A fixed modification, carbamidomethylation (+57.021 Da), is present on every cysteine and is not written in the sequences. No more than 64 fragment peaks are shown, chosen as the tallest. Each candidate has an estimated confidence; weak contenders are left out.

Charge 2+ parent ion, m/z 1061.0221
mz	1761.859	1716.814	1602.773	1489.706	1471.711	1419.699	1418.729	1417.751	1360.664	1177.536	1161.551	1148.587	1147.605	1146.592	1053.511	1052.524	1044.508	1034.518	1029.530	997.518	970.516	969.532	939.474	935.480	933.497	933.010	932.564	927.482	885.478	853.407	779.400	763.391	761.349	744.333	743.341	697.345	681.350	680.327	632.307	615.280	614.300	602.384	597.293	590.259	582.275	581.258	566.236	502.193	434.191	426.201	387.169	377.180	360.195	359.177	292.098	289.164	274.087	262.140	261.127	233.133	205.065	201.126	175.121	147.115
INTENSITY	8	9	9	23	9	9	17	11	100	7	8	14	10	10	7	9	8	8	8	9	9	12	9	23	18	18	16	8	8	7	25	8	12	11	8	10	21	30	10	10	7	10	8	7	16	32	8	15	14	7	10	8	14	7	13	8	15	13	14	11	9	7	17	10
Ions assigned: 147.12 is y1; 205.07 is b2; 262.14 is y2; 274.09 is b3-H2O; 292.10 is b3; 387.17 is b4-H2O; 426.20 is internal PDNV; 434.19 is y4; 502.19 is b5-NH3; 581.26 is y5; 614.30 is b6-H2O; 615.28 is b6-NH3; 632.31 is b6; 680.33 is y6; 743.34 is b7-H2O; 744.33 is b7-NH3; 761.35 is b7; 779.40 is y7; 935.48 is y9; 1148.59 is y11; 1360.66 is y13; 1471.71 is y14-H2O; 1489.71 is y14; 1602.77 is y15; 1716.81 is y16
Peptide: GM(ox)SLNLEPDNVGVVVFGN(deam)DK
Confidence: 98%
Formula: C91H145N23O33S | Precursor error: +9.5 ppm | Matched intensity: 52% | Species: Homo sapiens | Order not shown by the fragments: G1-M2, P8-D9, N10-V11, G12-V13, G17-N18

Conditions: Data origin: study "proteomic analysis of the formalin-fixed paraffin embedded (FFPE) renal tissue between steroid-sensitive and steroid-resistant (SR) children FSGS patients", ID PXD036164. The sample was taken from Homo sapiens. The sample: material: kidney biopsy, formalin-fixed paraffin-embedded; clinical group: focal segmental glomerulosclerosis (children). The peptides come from proteins digested with trypsin. Run on Q Exactive HF, fragmented with HCD.